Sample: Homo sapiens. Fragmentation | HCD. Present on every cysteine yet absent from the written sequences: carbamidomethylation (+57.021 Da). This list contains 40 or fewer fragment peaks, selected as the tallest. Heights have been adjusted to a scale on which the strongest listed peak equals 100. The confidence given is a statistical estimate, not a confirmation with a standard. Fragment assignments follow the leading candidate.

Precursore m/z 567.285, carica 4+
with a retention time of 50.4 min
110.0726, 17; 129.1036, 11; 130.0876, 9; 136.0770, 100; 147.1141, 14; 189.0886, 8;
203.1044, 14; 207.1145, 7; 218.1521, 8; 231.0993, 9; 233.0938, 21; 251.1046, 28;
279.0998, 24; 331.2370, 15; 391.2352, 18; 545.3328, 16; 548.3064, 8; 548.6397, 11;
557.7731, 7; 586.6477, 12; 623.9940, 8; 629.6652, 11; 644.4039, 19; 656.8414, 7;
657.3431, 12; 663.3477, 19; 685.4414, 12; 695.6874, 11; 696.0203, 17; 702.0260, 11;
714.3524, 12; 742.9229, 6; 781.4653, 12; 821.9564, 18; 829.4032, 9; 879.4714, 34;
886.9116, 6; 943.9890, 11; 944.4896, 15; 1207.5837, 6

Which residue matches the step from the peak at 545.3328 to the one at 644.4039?
Observed difference: 99.0711. Matching residue: valine (V). Residue mass: 99.0684.

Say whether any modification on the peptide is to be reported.
No, there is none to report.

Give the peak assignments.
147.1141 y1 +K, 218.1521 y2 +A, 331.2370 y3 +L, 545.3328 y5 +VD, 644.4039 y6 +V, 781.4653 y7 +H, 391.2352 y7^2, 742.9229 y13^2, 821.9564 y15^2 +GT, 548.3064 y15^3, 879.4714 y16^2 +D, 586.6477 y16^3, 943.9890 y17^2 +E, 629.6652 y17^3, 663.3477 y18^3 +T, 279.0998 b2 +YD, 129.1036 y1-H2O, 130.0876 y1-NH3, 251.1046 a2, 203.1044 int TE-CO, 231.0993 int TE, 110.0726 immonium H, 136.0770 immonium Y, 548.6397 y15^3 13C, 944.4896 y17^2 13C

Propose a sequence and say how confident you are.
YDTEDGTGVRDYIHVVDLAK [0.99]